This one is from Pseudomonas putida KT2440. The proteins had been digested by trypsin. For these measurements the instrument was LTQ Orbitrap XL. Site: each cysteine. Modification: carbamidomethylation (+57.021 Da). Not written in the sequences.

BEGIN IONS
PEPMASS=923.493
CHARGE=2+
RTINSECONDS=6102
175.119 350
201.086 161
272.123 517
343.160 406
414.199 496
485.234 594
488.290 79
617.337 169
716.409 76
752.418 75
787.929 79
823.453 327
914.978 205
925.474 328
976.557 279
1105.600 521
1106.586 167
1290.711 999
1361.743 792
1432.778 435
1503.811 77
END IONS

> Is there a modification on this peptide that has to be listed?
No, there is none to report.

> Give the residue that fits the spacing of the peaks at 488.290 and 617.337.
The gap is 129.047, which matches glutamate (E), residue mass 129.043.

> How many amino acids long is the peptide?
Number of residues: 18.

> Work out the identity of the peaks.
175.119 [y1 +R], 488.290 [y4 +NAK], 617.337 [y5 +E], 716.409 [y6 +V], 976.557 [y8 +FL], 1105.600 [y9 +E], 1290.711 [y11 +GK], 1361.743 [y12 +A], 1432.778 [y13 +A], 1503.811 [y14 +A], 752.418 [y14(2+)], 787.929 [y15(2+) +A], 823.453 [y16(2+) +A], 201.086 [b2 +AE], 272.123 [b3 +A], 343.160 [b4 +A], 414.199 [b5 +A], 485.234 [b6 +A], 914.978 [prec-NH3(2+)]

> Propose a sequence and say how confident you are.
  AEAAAAAGKEFLVENAKR - 99%